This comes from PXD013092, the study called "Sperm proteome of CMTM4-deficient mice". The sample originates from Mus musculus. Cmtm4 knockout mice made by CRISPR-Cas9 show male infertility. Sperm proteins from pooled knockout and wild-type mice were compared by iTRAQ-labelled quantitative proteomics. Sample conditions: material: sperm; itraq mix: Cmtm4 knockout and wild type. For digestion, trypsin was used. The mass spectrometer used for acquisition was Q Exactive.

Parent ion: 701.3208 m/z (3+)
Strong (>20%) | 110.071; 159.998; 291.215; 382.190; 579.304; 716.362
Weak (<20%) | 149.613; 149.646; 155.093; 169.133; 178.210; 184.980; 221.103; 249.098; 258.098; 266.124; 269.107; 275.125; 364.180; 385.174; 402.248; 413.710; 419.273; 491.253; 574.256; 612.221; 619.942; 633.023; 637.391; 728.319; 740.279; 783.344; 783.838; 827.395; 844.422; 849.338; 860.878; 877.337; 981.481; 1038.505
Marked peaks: 110.07 = imm H; 266.12 = HQ internal; 269.11 = MH internal; 275.13 = HH internal; 291.22 = y1+; 364.18 = b3-H2O+; 382.19 = b3+; 402.25 = y2-NH3+; 419.27 = y2+; 574.26 = y13+++; 579.30 = y3+; 619.94 = y14+++; 716.36 = y4+; 728.32 = y11++; 783.34 = y12-H2O++; 783.84 = y12-NH3++; 827.40 = y5-NH3+; 844.42 = y5+; 860.88 = y13++; 981.48 = y6+; 1038.51 = y7+
Proposed peptide: LMHHQGEC[Carbamidomethyl]AGHQHC[Carbamidomethyl]QK[iTRAQ4plex] (confidence 0.90)
Chemical formula: C82[13C]3H132N31[15N]O25S3 | Theoretical neutral mass: 2100.9275 Da | Precursor error: +6.2 ppm | Intensity explained: 64% | Cleavages seen: 10 of 15 | Source protein: F-actin-capping protein subunit alpha-3 (Capza3, P70190) | Position in protein: 43-58 | Protein's organism: Mus musculus | Observed mass: 2100.941 Da | Order not shown by the fragments: L1-M2, H4-Q5, G6-A9